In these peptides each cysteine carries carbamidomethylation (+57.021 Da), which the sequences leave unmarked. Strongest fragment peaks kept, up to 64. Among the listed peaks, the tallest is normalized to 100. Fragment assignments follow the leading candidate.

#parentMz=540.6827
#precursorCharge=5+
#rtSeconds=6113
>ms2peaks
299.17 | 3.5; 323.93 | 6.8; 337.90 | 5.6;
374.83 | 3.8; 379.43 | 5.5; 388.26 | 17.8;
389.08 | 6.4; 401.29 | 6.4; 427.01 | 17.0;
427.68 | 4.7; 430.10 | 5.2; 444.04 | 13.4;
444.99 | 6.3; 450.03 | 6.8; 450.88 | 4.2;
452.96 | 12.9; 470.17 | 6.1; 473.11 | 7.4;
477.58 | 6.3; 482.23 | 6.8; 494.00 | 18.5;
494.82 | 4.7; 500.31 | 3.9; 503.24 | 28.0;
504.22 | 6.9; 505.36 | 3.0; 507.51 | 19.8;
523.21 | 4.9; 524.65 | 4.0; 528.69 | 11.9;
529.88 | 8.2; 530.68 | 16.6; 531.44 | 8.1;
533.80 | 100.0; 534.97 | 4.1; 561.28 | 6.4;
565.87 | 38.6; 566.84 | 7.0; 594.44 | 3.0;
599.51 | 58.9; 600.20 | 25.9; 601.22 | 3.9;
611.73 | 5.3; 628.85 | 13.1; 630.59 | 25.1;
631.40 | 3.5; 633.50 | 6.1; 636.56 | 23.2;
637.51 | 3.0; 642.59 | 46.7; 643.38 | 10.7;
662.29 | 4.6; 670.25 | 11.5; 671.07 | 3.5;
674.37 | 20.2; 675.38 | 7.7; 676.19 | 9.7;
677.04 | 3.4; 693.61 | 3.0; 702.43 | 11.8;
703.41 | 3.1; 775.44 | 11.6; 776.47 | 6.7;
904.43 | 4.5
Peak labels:
401.29 → y3
494.00 → y12+++
565.87 → y14+++
599.51 → y15+++
642.59 → y16+++
676.19 → y17+++
299.17 → b3
561.28 → b5
674.37 → b6
775.44 → b7
388.26 → b7++
904.43 → b8
452.96 → b8++
503.24 → b9++
702.43 → b13-H2O++
675.38 → b6 iso1
776.47 → b7 iso1
Top hit: GLKFN(deam)LTETSEAEIHQSFQHLLR
Match confidence: 0.95
PTMs: deamidation on N5 | Formula: C120H187N33O38 | Monoisotopic mass: 2698.3715 Da | Error: +2.1 ppm | Share of listed intensity explained: 40% | Cleavages seen: 8 of 22 | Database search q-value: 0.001

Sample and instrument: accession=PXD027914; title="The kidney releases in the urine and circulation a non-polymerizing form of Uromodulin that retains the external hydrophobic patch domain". The biological source of the sample is Homo sapiens. The study asks whether a non-polymerizing form of uromodulin that keeps the external hydrophobic patch (THP+EHP) exists in urine and serum. Uromodulin was immunoprecipitated from human urine (after removing polymerizing THP) or from serum and digested with trypsin or chymotrypsin to map its C terminus by LC-MS/MS with different fragmentation modes. Digest: trypsin. Frag. method: CID. The fragment scans are low resolution (about ±0.5 m/z).